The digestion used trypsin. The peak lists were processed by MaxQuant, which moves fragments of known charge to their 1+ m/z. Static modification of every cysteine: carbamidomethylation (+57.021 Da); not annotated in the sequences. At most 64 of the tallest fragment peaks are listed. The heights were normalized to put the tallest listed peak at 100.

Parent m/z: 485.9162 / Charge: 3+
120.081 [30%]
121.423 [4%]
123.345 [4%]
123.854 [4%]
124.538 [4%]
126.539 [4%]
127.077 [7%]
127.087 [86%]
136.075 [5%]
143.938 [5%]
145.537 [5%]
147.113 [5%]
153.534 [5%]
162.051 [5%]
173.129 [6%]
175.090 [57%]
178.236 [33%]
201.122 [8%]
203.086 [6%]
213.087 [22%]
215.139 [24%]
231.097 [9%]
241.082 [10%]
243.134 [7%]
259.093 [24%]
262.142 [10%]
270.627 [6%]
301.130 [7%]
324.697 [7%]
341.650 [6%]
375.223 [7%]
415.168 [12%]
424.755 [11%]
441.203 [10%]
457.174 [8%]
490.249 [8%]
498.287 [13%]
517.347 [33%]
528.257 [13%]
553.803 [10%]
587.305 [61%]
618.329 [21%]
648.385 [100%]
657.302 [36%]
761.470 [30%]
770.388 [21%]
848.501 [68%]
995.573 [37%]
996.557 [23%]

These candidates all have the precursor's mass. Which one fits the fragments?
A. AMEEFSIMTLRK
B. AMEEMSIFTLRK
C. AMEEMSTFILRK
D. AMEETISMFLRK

A (AMEEFSIMTLRK). The b and y ions that match come to 10 for A, 5 for B, 4 for C and 4 for D.

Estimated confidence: 99%
Assignments: 147.113 is y1+ | 517.347 is y4+ | 648.385 is y5+ | 324.697 is y5++ | 761.470 is y6+ | 848.501 is y7+ | 424.755 is y7++ | 995.573 is y8+ | 498.287 is y8++ | 203.086 is b2+ | 553.803 is y9-H2O++ | 618.329 is y10-H2O++ | 175.090 is a2+ | 173.129 is internal-SI-CO | 201.122 is internal-SI | 215.139 is internal-TL | 231.097 is internal-EE-CO | 241.082 is internal-EE-H2O | 259.093 is internal-EE | 120.081 is Imm-F